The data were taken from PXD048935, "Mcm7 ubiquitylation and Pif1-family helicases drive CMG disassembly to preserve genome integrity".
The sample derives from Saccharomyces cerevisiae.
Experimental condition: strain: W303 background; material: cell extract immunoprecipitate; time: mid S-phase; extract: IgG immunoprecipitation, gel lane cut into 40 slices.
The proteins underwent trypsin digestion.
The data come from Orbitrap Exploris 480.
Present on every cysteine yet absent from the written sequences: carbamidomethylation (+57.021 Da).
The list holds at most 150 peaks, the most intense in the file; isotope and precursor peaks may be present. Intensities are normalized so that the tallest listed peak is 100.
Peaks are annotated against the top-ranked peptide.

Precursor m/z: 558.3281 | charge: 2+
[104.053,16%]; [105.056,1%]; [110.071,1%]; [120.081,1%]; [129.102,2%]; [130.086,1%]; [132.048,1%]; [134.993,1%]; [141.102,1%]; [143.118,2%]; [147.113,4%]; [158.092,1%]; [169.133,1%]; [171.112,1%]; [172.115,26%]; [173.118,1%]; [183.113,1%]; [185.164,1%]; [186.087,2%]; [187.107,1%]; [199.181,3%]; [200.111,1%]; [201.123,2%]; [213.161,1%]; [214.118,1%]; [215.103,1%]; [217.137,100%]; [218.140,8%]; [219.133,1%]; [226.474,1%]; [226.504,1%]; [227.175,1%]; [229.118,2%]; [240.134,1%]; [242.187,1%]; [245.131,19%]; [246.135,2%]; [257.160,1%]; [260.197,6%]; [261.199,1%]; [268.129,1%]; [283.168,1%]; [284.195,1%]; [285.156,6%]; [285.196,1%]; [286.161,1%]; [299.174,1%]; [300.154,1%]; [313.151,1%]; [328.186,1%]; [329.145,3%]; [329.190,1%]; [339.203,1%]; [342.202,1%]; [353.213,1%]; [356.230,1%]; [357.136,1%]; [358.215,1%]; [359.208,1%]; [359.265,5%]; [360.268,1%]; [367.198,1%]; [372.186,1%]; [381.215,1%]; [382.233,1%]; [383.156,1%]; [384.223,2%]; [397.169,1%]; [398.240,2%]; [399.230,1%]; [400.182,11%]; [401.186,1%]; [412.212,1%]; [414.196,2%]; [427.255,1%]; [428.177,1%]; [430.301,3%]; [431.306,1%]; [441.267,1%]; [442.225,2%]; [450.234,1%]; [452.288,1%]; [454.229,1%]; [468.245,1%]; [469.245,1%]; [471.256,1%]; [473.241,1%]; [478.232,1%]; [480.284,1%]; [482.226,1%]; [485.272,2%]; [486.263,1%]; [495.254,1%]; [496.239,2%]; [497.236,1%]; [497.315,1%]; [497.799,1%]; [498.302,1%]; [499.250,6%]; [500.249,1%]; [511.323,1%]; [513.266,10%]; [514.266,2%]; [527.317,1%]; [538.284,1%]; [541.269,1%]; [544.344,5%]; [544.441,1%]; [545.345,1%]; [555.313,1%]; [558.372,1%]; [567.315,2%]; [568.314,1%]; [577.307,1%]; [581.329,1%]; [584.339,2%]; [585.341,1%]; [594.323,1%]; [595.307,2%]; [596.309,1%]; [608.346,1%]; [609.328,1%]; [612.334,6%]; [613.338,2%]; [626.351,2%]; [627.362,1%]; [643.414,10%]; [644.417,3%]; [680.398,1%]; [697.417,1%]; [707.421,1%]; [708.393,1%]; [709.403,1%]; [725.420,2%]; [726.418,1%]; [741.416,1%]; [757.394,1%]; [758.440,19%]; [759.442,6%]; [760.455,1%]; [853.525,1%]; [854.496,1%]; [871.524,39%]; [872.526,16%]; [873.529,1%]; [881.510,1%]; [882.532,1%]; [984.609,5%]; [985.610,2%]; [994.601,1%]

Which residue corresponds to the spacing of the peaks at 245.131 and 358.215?
The two peaks differ by 113.084; this matches leucine or isoleucine (L/I), residue mass 113.084.

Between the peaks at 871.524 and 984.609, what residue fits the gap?
Taking the difference yields 113.085, in agreement with leucine or isoleucine (L/I), residue mass 113.084.

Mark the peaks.
147.113 = y1 +K, 260.197 = y2 +L, 359.265 = y3 +V, 430.301 = y4 +A, 544.344 = y5 +N, 643.414 = y6 +V, 758.440 = y7 +D, 871.524 = y8 +L, 984.609 = y9 +I, 245.131 = b2 +MI, 358.215 = b3 +L, 473.241 = b4 +D, 757.394 = b7 +VNA, 129.102 = y1-18, 130.086 = y1-17, 242.187 = y2-18, 527.317 = y5-17, 741.416 = y7-17, 854.496 = y8-17, 217.137 = a2, 143.118 = int. AV-28, 158.092 = int. NA-28, 171.112 = int. AV, 185.164 = int. VL-28, 186.087 = int. NA, 187.107 = int. DV-28, 199.181 = int. IL-28, 201.123 = int. LD-28, 213.161 = int. VL, 214.118 = int. VN, 215.103 = int. DV, 227.175 = int. IL, 229.118 = int. LD, 284.195 = int. AVL, 285.156 = int. VNA, 328.186 = int. LDV, 329.145 = int. DVN, 342.202 = int. ILD, 384.223 = int. VNAV, 398.240 = int. NAVL, 400.182 = int. DVNA, 441.267 = int. ILDV, 104.053 = M immonium, 105.056 = M immonium M+1, 218.140 = a2 M+1, 246.135 = b2 M+1, 261.199 = y2 M+1, 286.161 = int. VNA M+1, 329.190 = int. LDV M+1, 360.268 = y3 M+1, 401.186 = int. DVNA M+1, 431.306 = y4 M+1, 545.345 = y5 M+1, 644.417 = y6 M+1, 759.442 = y7 M+1, 872.526 = y8 M+1, 873.529 = y8 M+2, 985.610 = y9 M+1

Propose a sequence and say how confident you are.
MILDVNAVLK - 99%

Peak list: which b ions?
b2, b3, b4 and b7.

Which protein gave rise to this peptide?
Protein DIA2 (DIA2, Q08496), residues 605 to 614.